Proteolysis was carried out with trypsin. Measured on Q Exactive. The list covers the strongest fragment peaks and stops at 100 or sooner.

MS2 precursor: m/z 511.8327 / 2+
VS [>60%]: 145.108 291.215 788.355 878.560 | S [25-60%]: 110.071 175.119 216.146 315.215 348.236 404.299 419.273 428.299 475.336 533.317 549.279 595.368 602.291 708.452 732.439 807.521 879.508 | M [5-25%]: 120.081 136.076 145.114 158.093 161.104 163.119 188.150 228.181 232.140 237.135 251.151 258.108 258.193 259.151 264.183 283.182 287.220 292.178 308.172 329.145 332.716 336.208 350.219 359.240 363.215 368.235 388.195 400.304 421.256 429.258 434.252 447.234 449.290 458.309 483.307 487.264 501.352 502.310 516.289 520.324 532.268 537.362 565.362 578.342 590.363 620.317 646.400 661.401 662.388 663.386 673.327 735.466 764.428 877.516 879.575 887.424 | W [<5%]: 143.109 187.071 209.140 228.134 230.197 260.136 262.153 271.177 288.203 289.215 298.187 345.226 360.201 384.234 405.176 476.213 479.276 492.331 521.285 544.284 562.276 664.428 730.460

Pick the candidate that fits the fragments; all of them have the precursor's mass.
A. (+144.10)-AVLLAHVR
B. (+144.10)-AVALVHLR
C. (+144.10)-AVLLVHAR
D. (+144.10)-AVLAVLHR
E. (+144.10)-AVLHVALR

Answer: E

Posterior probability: 99%
Peak assignments: {"H immonium": 110.071, "cleaved tag": 145.108, "y1-NH3": 158.093, "y1": 175.119, "a1": 188.150, "b1": 216.146, "y2-NH3": 271.177, "b4++": 283.182, "a2": 287.220, "y2": 288.203, "y5++": 298.187, "int HVA": 308.172, "b2": 315.215, "b5++": 332.716, "int VLH": 350.219, "y3": 359.240, "b6++": 368.235, "a3": 400.304, "int LHVA": 421.256, "b3": 428.299, "int VLHV": 449.290, "y4": 458.309, "a4": 537.362, "b4": 565.362, "y5-NH3": 578.342, "y5": 595.368, "b5": 664.428, "y6": 708.452, "b6": 735.466, "y7": 807.521}